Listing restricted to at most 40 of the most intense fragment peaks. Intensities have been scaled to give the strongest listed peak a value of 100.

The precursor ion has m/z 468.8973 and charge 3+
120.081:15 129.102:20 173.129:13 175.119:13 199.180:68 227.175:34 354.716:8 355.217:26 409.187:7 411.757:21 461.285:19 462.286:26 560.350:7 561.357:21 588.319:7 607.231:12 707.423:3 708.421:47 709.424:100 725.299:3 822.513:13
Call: KMSAGIPLDDSDR
P(correct): 90%
Elemental formula: C57H97N17O22S; Calculated mass: 1403.6715 Da; Mass error: -1.0 ppm; Matched intensity: 8%; Protein: Gluconokinase (gnuK, Q88HE4); Observed mass: 1403.670 Da; Order not fixed by the main ion series: K1-I6, P7-L8, D9-D12
Interpreted peaks:
120.081 15 unassigned
129.102 20 unassigned
173.129 13 unassigned
175.119 13 y1
199.180 68 unassigned
227.175 34 unassigned
354.716 8 unassigned
355.217 26 unassigned
409.187 7 y7(2+)
411.757 21 unassigned
461.285 19 unassigned
462.286 26 unassigned
560.350 7 unassigned
561.357 21 unassigned
588.319 7 b6
607.231 12 y5
707.423 3 unassigned
708.421 47 unassigned
709.424 100 unassigned
725.299 3 unassigned
822.513 13 unassigned

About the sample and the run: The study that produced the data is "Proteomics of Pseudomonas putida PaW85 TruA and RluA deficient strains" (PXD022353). Species sampled: Pseudomonas putida KT2440. The sample: strain: PaW85 (KT2440 isogenic); material: whole cells; genotype: truA deletion; medium: M9 glucose + casamino acids; time: mid-log phase. The digestion used trypsin. Spectra from LTQ Orbitrap XL.